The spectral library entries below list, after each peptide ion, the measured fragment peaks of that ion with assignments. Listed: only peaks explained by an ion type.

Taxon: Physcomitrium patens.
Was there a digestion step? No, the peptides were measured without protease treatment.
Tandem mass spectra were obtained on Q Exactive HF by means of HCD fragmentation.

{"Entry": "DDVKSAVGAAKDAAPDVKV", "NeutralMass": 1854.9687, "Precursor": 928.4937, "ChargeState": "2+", "peakList": [
  {"mz": 228.17, "intensity": 25, "annotation": "y2-H2O"},
  {"mz": 246.18, "intensity": 44, "annotation": "y2"},
  {"mz": 345.25, "intensity": 61, "annotation": "y3"},
  {"mz": 440.25, "intensity": 19, "annotation": "internal PDVK"},
  {"mz": 557.33, "intensity": 66, "annotation": "y5"},
  {"mz": 616.29, "intensity": 20, "annotation": "b6"},
  {"mz": 699.40, "intensity": 29, "annotation": "y7"},
  {"mz": 715.36, "intensity": 37, "annotation": "b7"},
  {"mz": 763.93, "intensity": 43, "annotation": "y16^2"},
  {"mz": 805.90, "intensity": 37, "annotation": "b17^2"},
  {"mz": 813.47, "intensity": 51, "annotation": "y17^2"},
  {"mz": 814.43, "intensity": 20, "annotation": "y8"},
  {"mz": 869.95, "intensity": 68, "annotation": "b18^2"},
  {"mz": 870.98, "intensity": 17, "annotation": "y18^2"},
  {"mz": 896.45, "intensity": 18, "annotation": "b10-H2O"},
  {"mz": 919.49, "intensity": 40, "annotation": "precursor-H2O^2"},
  {"mz": 919.99, "intensity": 54, "annotation": "precursor-NH3^2"},
  {"mz": 1013.56, "intensity": 18, "annotation": "y10"},
  {"mz": 1141.62, "intensity": 100, "annotation": "y12"},
  {"mz": 1157.58, "intensity": 20, "annotation": "b12"},
  {"mz": 1240.69, "intensity": 43, "annotation": "y13"},
  {"mz": 1299.65, "intensity": 92, "annotation": "b14"},
  {"mz": 1311.73, "intensity": 33, "annotation": "y14"},
  {"mz": 1398.76, "intensity": 60, "annotation": "y15"},
  {"mz": 1511.73, "intensity": 61, "annotation": "b16"},
  {"mz": 1610.80, "intensity": 41, "annotation": "b17"}
]}
How sure: firm, 99%